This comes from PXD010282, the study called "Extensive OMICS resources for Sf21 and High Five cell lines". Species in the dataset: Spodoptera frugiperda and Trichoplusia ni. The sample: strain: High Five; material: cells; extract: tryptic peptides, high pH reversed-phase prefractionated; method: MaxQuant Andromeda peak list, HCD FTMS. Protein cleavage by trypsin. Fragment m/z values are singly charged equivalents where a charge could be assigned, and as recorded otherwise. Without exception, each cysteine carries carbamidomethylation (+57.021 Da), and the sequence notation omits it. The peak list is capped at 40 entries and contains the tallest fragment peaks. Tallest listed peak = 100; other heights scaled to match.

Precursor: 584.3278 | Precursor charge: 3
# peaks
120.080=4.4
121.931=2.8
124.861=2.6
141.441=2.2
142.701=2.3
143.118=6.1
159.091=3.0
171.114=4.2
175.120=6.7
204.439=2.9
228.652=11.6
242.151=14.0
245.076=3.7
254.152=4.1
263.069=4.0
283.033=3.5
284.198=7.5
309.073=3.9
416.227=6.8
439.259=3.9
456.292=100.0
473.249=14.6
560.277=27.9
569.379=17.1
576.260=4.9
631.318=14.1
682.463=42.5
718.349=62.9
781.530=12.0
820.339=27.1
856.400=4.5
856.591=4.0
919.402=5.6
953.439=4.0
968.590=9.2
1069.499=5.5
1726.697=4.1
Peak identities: y(1) (175.120), y(4) (456.292), y(4)(2+) (228.652), y(5) (569.379), y(6) (682.463), y(7) (781.530), b(2) (171.114), b(3) (284.198), y(4)-NH3 (439.259), b(10)-NH3 (953.439), a(2) (143.118), internal LAG (242.151), internal DE (245.076)
Likeliest peptide: GILAGEGQDEVLIPLAR
Match confidence: 0.90
Formula: C77H131N21O25; Share of listed intensity explained: 51%; Cleavages seen: 7 of 16; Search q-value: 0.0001; Source protein: Uncharacterized protein LOC113494126 isoform X1 (LOC113494126, A0A7E5VIJ3)